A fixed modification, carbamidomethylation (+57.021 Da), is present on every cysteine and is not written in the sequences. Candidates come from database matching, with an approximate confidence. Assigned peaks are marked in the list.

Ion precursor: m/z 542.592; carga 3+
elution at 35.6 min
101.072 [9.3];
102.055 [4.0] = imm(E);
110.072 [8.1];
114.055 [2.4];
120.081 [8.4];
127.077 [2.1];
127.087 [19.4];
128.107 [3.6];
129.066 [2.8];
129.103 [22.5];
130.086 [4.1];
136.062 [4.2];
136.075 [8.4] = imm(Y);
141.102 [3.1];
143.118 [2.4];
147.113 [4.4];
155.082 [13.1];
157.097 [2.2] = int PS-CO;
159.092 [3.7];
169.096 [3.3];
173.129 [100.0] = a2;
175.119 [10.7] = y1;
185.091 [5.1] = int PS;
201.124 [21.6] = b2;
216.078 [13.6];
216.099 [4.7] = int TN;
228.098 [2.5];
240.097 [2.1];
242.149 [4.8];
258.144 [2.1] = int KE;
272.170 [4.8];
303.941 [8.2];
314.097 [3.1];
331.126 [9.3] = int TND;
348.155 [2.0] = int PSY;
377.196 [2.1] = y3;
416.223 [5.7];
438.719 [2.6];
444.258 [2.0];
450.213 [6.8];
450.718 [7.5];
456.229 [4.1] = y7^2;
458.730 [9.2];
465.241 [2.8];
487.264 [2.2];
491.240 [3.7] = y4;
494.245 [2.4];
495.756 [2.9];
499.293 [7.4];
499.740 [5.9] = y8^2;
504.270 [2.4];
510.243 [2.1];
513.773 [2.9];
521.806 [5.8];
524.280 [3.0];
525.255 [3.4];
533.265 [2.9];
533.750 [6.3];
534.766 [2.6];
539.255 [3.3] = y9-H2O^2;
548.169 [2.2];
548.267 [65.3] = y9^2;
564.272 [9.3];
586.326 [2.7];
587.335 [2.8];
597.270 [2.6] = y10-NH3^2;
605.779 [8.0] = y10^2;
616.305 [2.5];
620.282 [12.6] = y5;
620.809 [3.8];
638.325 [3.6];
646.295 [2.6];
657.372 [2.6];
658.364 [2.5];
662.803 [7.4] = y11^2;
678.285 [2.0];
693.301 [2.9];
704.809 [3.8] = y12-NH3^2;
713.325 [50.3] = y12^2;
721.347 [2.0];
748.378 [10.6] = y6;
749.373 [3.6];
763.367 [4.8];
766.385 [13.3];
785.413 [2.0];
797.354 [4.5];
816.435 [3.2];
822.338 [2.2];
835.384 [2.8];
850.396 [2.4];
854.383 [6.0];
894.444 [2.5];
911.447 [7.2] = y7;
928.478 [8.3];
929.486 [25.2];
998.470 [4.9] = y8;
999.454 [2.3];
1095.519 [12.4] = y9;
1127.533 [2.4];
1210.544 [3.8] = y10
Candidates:
* TVTNDPSYKENAMR | 99%
PTMs: none; Explained intensity: 51%; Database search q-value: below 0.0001; Taxon: Mus musculus

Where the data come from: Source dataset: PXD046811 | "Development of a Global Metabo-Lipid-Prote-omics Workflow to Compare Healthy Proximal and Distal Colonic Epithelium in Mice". Material from Mus musculus was analysed. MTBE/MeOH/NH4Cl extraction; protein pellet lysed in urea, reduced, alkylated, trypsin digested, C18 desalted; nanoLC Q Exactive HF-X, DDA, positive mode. Protein cleavage by trypsin. Spectra were recorded on Q Exactive HF-X using HCD fragmentation.